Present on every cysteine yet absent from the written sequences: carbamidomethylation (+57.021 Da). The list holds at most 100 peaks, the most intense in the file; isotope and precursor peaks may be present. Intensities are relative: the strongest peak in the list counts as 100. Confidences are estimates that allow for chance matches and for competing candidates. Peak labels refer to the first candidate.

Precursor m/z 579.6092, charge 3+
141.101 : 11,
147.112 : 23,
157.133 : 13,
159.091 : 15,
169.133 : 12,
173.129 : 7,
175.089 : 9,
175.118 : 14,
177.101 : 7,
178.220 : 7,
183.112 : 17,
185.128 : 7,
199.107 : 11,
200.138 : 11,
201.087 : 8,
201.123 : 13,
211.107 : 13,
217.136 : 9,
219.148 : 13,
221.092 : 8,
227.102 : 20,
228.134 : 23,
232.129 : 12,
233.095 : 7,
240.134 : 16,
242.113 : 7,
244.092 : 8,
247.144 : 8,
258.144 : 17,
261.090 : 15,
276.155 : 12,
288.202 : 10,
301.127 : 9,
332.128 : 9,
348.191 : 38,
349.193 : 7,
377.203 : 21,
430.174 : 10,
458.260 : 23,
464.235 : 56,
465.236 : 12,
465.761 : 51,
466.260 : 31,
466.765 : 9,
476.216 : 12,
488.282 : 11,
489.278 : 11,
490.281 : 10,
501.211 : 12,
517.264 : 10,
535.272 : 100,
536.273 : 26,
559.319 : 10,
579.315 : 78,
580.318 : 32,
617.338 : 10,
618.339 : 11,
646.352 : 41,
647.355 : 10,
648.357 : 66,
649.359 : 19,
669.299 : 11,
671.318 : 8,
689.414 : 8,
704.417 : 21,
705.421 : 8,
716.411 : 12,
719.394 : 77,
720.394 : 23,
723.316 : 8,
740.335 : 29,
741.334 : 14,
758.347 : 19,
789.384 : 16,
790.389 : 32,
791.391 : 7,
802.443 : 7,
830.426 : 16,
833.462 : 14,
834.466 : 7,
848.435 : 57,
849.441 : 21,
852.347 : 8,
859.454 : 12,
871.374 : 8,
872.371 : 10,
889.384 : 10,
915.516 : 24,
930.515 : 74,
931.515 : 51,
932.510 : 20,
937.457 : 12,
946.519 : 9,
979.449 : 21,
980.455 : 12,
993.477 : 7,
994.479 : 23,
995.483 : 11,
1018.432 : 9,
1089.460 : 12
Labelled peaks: 147.112 = y_1 +K, 276.155 = y_2 +E, 377.203 = y_3 +T, 464.235 = y_4 +S, 535.272 = y_5 +A, 648.357 = y_6 +L, 719.394 = y_7 +A, 848.435 = y_8 +E, 740.335 = y_13++, 258.144 = b_2 +EK, 758.347 = b_6, 889.384 = b_7 +M, 1018.432 = b_8 +E, 1089.460 = b_9 +A, 517.264 = y_5-H2O, 830.426 = y_8-H2O, 240.134 = b_2-H2O, 669.299 = b_5-H2O, 871.374 = b_7-H2O, 501.211 = b_8-NH3++, 332.128 = int. EAM, 430.174 = int. NWE, 159.091 = W immonium, 465.236 = y_4 isotope, 536.273 = y_5 isotope, 649.359 = y_6 isotope, 720.394 = y_7 isotope, 849.441 = y_8 isotope
Peptide matches: {"EKNWEAMEALASTEK": 0.99}
Mods: none | Formula: C74H117N19O27S | Error: -1.7 ppm | Bonds covered: 10 of 14 | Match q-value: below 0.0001 | Species: Homo sapiens | Measured neutral mass: 1735.806 Da

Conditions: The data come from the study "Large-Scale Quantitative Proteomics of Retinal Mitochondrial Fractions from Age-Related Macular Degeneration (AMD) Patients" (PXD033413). Sample from Homo sapiens. The sample: material: retinal pigment epithelium, organelle-enriched fraction; clinical group: no AMD (Minnesota Grading System stage 1). Protease for the digest: trypsin. The instrument in this experiment was Orbitrap Fusion Lumos.